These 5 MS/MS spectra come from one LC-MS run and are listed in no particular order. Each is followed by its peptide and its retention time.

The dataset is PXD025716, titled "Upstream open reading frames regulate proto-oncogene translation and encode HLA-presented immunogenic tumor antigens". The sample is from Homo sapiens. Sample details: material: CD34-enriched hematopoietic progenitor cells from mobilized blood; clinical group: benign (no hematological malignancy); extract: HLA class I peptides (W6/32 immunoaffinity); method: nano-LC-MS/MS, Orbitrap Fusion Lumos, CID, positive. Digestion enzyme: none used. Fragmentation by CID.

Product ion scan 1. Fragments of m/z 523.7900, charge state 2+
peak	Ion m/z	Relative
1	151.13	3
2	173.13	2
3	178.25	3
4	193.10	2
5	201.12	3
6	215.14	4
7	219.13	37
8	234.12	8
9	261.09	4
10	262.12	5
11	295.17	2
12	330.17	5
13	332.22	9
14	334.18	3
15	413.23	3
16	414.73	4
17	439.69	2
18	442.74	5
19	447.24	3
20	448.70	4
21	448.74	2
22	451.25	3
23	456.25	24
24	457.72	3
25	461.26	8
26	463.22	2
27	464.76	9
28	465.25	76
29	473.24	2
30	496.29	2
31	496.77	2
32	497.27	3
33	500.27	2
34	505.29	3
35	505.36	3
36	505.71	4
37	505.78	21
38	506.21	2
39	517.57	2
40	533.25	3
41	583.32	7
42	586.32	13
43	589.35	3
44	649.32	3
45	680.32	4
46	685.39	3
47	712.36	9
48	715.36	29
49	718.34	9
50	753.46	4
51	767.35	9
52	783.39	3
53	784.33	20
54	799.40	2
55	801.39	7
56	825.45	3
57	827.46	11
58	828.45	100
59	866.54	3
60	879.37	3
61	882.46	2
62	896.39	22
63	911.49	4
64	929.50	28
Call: KQTDLEITV
P(correct): 99%
What each peak is:
b_7 828.45
b_8²⁺ 465.25
y_2 219.13
b_6 715.36
b_8 929.50
b_8-H2O²⁺ 456.25
b_5 586.32
y_3 332.22
y_4 461.26
int TDL 330.17
int IT 215.14
b_8-H2O 911.49
b_7²⁺ 414.73
y_2-H2O 201.12
b_4 473.24
Likely interfering peptide: GYIESVQHI [z=2] - b_3 334.18, b_4 463.22, y_4 496.29, y_5 583.32, b_6 649.32, y_6 712.36, y_7 825.45
RT (min): 44.7

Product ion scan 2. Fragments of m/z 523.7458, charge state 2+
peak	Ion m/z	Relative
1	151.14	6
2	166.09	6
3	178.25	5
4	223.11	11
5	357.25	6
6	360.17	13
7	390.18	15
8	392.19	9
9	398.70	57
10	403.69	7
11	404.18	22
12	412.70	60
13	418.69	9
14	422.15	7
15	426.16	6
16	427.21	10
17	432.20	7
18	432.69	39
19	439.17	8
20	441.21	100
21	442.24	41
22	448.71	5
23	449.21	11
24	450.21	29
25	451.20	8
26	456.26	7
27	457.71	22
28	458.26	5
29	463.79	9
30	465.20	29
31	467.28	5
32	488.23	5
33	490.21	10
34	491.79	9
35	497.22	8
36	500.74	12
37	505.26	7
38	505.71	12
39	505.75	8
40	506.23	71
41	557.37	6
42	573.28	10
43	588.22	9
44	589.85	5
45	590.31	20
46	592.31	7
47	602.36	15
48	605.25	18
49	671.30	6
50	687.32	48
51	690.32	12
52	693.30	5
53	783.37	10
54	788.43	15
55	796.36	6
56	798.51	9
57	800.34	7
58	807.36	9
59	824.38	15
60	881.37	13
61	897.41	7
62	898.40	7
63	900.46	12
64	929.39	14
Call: GRLDMNHGF
P(correct): 99%
What each peak is:
b_8²⁺ 441.21
b_7²⁺ 412.70
b_6 687.32
b_4 442.24
b_8-NH3²⁺ 432.69
b_7-NH3²⁺ 404.18
y_5 605.25
b_7 824.38
y_3 360.17
y_2 223.11
b_5 573.28
b_7-NH3 807.36
y_5-NH3 588.22
b_7-H2O²⁺ 403.69
b_8-H2O²⁺ 432.20
y_1 166.09
RT (min): 30.8

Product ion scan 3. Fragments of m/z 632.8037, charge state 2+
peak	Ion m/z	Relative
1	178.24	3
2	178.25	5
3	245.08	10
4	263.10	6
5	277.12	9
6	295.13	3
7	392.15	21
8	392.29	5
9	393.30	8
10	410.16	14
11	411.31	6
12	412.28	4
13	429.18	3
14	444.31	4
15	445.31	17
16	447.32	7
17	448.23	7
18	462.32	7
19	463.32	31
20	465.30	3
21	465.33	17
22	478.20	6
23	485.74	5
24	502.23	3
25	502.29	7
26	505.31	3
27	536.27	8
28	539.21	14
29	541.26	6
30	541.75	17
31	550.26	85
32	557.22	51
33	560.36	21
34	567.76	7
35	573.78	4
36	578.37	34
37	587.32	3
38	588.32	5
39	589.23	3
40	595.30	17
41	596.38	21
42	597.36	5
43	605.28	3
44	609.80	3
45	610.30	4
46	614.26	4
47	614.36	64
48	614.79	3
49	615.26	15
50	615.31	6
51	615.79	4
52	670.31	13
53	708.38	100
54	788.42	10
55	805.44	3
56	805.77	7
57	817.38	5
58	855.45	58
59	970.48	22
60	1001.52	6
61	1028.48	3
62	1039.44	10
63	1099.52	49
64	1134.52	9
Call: HVPNFIFDEF
P(correct): 99%
What each peak is:
b_6 708.38
b_9²⁺ 550.26
b_7 855.45
y_4 557.22
b_9 1099.52
b_8 970.48
y_3-H2O 392.15
b_9-NH3²⁺ 541.75
b_5 595.30
y_3 410.16
y_4-H2O 539.21
y_5 670.31
int DE 245.08
y_2-H2O 277.12
b_4 448.23
b_9-H2O²⁺ 541.26
int FD 263.10
y_6 817.38
b_8²⁺ 485.74
y_8 1028.48
y_2 295.13
RT (min): 80.9

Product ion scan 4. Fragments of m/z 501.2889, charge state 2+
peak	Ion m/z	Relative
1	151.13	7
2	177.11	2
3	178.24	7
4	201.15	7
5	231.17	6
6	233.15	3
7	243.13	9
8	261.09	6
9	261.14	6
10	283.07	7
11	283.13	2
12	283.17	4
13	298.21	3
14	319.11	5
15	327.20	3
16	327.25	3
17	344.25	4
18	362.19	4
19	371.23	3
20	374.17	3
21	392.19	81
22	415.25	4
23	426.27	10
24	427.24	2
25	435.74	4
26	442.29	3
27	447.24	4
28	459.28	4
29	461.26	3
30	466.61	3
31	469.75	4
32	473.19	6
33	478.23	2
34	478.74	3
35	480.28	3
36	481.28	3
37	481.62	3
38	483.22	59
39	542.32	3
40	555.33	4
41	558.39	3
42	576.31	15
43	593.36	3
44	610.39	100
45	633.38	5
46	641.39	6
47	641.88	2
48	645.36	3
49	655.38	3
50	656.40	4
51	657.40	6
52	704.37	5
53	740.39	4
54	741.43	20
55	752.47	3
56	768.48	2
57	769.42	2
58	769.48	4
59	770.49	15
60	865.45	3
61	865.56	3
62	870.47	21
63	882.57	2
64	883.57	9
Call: ALLQALMEL
P(correct): 99%
What each peak is:
b_6 610.39
y_3 392.19
b_8 870.47
b_7 741.43
y_5 576.31
b_4 426.27
y_2-H2O 243.13
y_2 261.14
int ME 261.09
y_6 704.37
b_3 298.21
b_6-NH3 593.36
b_5-NH3 480.28
y_3-H2O 374.17
Likely interfering peptide: SILQTLILV [z=2] - y_2 231.17, y_3 344.25, y_5 558.39, b_6 656.40, b_7 769.48, b_8 882.57
RT (min): 99.3

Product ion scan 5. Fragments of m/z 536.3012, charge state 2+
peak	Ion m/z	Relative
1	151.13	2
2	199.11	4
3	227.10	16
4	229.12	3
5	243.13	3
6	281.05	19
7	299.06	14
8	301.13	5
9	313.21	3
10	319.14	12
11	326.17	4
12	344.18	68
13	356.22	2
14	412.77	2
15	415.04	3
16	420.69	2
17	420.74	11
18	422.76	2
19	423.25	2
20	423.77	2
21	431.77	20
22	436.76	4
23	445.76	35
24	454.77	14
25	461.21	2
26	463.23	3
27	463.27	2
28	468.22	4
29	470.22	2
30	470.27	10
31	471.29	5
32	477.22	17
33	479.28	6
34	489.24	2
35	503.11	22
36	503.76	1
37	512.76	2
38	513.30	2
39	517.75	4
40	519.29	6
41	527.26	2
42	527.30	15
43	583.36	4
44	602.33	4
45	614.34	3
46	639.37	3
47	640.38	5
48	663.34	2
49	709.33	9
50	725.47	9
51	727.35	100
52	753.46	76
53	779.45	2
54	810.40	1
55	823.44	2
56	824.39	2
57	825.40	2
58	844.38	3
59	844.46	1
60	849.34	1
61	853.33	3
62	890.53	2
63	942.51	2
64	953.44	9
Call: ARIEIGLHY
P(correct): 99%
What each peak is:
b_7 753.46
b_8²⁺ 445.76
parent-H2O²⁺ 527.30
y_2 319.14
b_4 470.27
a_7 725.47
y_2-H2O 301.13
b_6 640.38
b_5 583.36
b_8-H2O²⁺ 436.76
y_5 602.33
y_4 489.24
int IEI 356.22
y_7 844.46
Likely interfering peptide: LM[Oxidation]DHTIPEV [z=2] - y_3 344.18, b_6 727.35, y_7 810.40, b_8 953.44
RT (min): 44.3